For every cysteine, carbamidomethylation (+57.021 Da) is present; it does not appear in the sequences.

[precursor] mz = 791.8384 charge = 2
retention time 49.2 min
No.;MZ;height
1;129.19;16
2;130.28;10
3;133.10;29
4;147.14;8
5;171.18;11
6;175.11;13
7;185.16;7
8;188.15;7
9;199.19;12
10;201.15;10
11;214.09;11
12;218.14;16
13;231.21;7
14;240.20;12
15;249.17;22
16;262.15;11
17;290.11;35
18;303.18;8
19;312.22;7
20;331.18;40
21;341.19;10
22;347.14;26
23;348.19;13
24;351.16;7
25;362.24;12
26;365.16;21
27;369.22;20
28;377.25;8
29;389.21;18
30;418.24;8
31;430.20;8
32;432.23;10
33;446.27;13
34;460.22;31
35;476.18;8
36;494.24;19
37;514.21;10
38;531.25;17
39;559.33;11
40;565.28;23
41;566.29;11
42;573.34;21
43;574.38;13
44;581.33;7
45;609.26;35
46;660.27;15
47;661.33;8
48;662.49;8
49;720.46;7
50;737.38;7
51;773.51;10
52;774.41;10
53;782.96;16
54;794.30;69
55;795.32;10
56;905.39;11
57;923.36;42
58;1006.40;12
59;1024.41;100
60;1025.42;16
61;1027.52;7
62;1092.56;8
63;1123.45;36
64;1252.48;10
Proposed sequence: LGCEVTEGQDEW[+31.9898]K (prob. 90%)
Chemical formula: C65H99N17O27S
Theoretical neutral mass: 1581.6617 Da
Share of listed intensity explained: 55%
Order taken from the database: L1-G2
Ion assignments: 147.14 y1, 171.18 b2, 303.18 a3, 331.18 b3, 347.14 y2-H2O, 365.16 y2, 432.23 a4, 460.22 b4, 476.18 y3-H2O, 494.24 y3, 531.25 a5, 559.33 b5, 609.26 y4, 660.27 b6, 661.33 b6 13C, 737.38 y5, 782.96 prec-H2O(2+), 794.30 y6, 795.32 y6 13C, 905.39 y7-H2O, 923.36 y7, 1006.40 y8-H2O, 1024.41 y8, 1025.42 y8 13C, 1123.45 y9, 1252.48 y10

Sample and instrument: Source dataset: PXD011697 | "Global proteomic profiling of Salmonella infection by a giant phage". The sample was prepared from Salmonella phage SPN3US. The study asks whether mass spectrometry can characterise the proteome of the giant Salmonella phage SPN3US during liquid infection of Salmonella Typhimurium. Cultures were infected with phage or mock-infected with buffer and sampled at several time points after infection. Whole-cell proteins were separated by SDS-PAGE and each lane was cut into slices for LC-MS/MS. Sample details: material: cells; medium: M9CA medium with glucose. The proteins were cleaved with trypsin. The instrument used was Orbitrap Fusion Lumos. The fragment scans are low resolution (about ±0.5 m/z).